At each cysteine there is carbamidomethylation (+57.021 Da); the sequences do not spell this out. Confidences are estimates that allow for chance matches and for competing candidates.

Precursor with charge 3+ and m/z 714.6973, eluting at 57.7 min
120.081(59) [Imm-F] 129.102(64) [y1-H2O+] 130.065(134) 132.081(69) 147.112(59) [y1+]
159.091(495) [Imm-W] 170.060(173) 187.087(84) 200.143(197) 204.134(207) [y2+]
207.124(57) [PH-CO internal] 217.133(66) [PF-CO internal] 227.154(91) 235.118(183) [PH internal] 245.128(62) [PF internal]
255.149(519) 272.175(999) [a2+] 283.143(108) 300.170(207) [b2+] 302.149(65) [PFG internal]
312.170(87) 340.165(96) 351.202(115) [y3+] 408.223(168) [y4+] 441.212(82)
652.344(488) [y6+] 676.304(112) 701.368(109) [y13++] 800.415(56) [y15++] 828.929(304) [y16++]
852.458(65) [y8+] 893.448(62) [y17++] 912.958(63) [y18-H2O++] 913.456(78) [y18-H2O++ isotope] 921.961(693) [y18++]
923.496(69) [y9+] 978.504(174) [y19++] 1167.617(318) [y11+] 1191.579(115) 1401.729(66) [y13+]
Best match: WLGEGPTPHPFASLPFGFGK
Conf.: 99%
Calculated monoisotopic mass: 2141.0734 Da; Share of listed intensity explained: 74%; Observed mass: 2141.070 Da; Stretches of unproven order: P6-T7, P8-H9, P10-F11, S13-L14, P15-F16

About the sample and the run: Conditions of this sample: run type: standard. How were the ions fragmented? By HCD. Material: synthetic peptides.